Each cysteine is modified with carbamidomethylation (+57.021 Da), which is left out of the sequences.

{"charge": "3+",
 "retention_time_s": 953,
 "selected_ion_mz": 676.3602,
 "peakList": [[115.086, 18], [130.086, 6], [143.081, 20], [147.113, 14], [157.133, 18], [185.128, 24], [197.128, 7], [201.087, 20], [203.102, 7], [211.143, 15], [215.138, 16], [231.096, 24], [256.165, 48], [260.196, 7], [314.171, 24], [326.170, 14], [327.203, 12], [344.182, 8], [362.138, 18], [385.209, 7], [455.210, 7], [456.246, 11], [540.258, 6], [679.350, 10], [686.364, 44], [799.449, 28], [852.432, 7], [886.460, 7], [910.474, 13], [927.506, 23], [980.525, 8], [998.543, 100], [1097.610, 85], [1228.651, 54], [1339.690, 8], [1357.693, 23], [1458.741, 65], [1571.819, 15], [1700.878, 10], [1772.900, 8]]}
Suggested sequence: AALAEITEMVAQLHGTMIK
How sure: confident, 99%
Calculated monoisotopic mass: 2026.0591 Da
Error: -0.2 ppm
Matched intensity: 95%
Bonds covered: 14 of 18
Precursor neutral mass: 2026.059 Da
Assigned peaks: 998.543 [y9]; 1097.610 [y10]; 1458.741 [y13]; 1228.651 [y11]; 256.165 [b3]; 686.364 [y6]; 799.449 [y7]; 314.171 [int(LAE)]; 185.128 [int(AL)]; 231.096 [int(TE)]; 927.506 [y8]; 1357.693 [y12]; 143.081 [b2]; 201.087 [int(AE)]; 157.133 [int(AL-CO)]; 362.138 [int(TEM)]; 115.086 [a2]; 215.138 [int(IT)]; 1571.819 [y14]; 326.170 [int(EIT-H2O)]; 147.113 [y1]; 910.474 [y8-NH3]; 327.203 [b4]; 456.246 [b5]; 1700.878 [y15]; 679.350 [y12++]; 1339.690 [y12-H2O]; 980.525 [y9-H2O]; 344.182 [int(EIT)]; 260.196 [y2]; 886.460 [y16++]; 385.209 [int(ALAE)]; 197.128 [int(IT-H2O)]; 203.102 [int(TE-CO)]; 130.086 [y1-NH3]

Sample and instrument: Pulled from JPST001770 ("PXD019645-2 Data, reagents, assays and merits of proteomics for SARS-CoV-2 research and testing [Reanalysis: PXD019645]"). Digested with trypsin. MS used: Orbitrap Fusion Lumos.